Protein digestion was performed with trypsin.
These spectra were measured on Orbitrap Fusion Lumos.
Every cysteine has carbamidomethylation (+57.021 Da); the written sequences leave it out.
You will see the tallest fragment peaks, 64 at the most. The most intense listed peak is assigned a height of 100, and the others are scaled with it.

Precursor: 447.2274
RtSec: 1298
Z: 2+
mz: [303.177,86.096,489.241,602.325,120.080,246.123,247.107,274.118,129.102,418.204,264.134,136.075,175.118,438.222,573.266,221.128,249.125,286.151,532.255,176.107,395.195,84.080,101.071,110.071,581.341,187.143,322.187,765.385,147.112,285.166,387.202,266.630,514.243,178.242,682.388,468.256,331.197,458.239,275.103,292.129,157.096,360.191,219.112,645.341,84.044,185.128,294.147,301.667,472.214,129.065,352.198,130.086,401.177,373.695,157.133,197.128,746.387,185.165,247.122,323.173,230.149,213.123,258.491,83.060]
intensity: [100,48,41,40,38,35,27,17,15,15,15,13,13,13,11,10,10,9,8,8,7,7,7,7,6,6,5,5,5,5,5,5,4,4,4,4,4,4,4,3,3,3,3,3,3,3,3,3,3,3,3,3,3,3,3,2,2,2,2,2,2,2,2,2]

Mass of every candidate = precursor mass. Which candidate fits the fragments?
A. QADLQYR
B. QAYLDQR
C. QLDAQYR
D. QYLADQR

The peptide is QYLADQR (D). Ion matches (b and y): 2 for A, 4 for B, 2 for C and 8 for D.

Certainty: 0.99
Peak annotations: y_1 = 175.118; y_2 = 303.177; y_3 = 418.204; y_4 = 489.241; y_5 = 602.325; y_5++ = 301.667; y_6 = 765.385; b_2 = 292.129; y_2-H2O = 285.166; y_2-NH3 = 286.151; y_3-NH3 = 401.177; y_4-NH3 = 472.214; b_2-H2O = 274.118; b_2-NH3 = 275.103; b_3-H2O = 387.202; b_4-H2O = 458.239; b_5-H2O = 573.266; a_1 = 101.071; a_2 = 264.134; precursor-H2O++ = 438.222; int. LA-CO = 157.133; int. LA = 185.128; immonium Q-NH3 = 84.044; immonium L/I = 86.096; immonium Y = 136.075
Probably mixed in: FTIHTM[+15.9949]K, charge 2, m/z 447.23; its peaks: y_1 = 147.112; b_2 = 249.125; y_2 = 294.147; y_3 = 395.195; y_4 = 532.255; y_5 = 645.341; y_6 = 746.387